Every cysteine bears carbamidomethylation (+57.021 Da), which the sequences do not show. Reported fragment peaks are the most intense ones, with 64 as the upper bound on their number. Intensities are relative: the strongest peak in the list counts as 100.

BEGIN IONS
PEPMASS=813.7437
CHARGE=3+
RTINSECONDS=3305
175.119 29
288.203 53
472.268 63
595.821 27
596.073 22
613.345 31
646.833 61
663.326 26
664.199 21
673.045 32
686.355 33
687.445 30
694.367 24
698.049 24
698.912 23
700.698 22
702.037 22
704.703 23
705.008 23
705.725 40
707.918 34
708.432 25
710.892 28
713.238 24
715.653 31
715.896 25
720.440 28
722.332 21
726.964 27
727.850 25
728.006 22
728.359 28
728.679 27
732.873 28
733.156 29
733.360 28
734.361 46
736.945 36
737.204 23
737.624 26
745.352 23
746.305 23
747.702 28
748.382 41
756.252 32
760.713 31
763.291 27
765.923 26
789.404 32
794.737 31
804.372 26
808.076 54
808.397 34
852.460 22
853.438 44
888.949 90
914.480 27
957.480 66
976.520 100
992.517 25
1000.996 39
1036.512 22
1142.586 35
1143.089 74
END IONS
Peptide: (pyro)-QKQASHAQLGDAYDQEIRELR, very high, 99%
Elemental formula: C103H163N33O36; Calculated monoisotopic mass: 2438.1938 Da; Mass error: +6.3 ppm; Matched intensity: 30%; Bond coverage: 10 of 20; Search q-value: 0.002; Neutral mass: 2438.209 Da; Order not shown by the fragments: Q1-Q3, L9-D11, A12-D14, Q15-E19
Peak assignments:
mz,ion
888.949,y15^2
957.480,y16^2
472.268,y7^2
646.833,y10^2
808.076,parent-NH3^3
288.203,y2
734.361,b7
853.438,y14^2
1000.996,y17^2
789.404,y13^2
175.119,y1
804.372,b15-NH3^2
663.326,b6
1036.512,y18^2

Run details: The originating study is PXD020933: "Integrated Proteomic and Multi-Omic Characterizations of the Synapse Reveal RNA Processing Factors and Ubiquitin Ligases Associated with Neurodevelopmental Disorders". Species listed for the study: Homo sapiens and Mus musculus. The study maps the composition of the excitatory synapse by proteomics of postsynaptic density (PSD) preparations from human iPSC-derived induced neurons and third-trimester fetal human cortex. It also maps the interactors of the neurodevelopmental disorder proteins CUL3 and DDX3X by immunoprecipitation from adult mouse cortex, with IgG as control. The sample: material: cortex; genotype: wild type; treatment: immunoprecipitation with anti-CUL3; time: adult; extract: immunoprecipitate. The protease used was trypsin. Instrument: Q Exactive; fragmentation: HCD.